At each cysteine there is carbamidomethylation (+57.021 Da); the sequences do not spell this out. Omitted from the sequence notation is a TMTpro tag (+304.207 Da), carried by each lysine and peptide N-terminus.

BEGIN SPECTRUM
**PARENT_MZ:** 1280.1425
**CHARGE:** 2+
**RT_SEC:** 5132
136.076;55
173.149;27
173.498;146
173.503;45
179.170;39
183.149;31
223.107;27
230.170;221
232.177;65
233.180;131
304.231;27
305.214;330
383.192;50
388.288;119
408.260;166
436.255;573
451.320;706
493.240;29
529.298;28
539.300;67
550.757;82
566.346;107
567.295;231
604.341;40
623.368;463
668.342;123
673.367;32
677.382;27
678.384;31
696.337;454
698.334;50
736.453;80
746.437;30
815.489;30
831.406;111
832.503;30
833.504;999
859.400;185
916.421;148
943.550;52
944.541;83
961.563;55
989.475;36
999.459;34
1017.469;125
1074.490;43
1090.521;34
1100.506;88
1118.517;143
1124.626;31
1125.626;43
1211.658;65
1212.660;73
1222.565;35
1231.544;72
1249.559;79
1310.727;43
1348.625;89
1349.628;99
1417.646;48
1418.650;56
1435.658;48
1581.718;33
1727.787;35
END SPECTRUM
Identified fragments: 451.320: y1; 566.346: y2; 623.368: y3; 736.453: y4; 833.504: y5; 961.563: y6; 1124.626: y7; 1211.658: y8; 1310.727: y9; 436.255: b1; 567.295: b2; 696.337: b3; 859.400: b4; 916.421: b5; 1017.469: b6; 1118.517: b7; 1249.559: b8; 1348.625: b9; 1435.658: b10; 815.489: y5-H2O; 943.550: y6-H2O; 944.541: y6-NH3; 999.459: b6-H2O; 1100.506: b7-H2O; 1231.544: b8-H2O; 1417.646: b10-H2O; 408.260: a1; 539.300: a2; 668.342: a3; 831.406: a4; 989.475: a6; 1090.521: a7; 383.192: int(PLGD); 136.076: imm. Y; 305.214: whole tag; 1125.626: y7 13C; 1212.660: y8 13C; 1349.628: b9 13C; 1418.650: b10-H2O 13C
First choice: MMEYGTTMVSYQPLGDK
Est. probability: 99%
Chemical formula: C100[13C]14H181N21[15N]4O34S3
Calculated monoisotopic mass: 2558.2716 Da
Precursor error: -0.5 ppm
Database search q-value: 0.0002
Order not fixed by the main ion series: none

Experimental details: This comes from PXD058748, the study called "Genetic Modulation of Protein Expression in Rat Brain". Organism of origin: Rattus norvegicus. Recorded for this sample: material: whole brain. Protease: trypsin. Tandem mass spectra were obtained on Orbitrap Fusion by means of HCD fragmentation.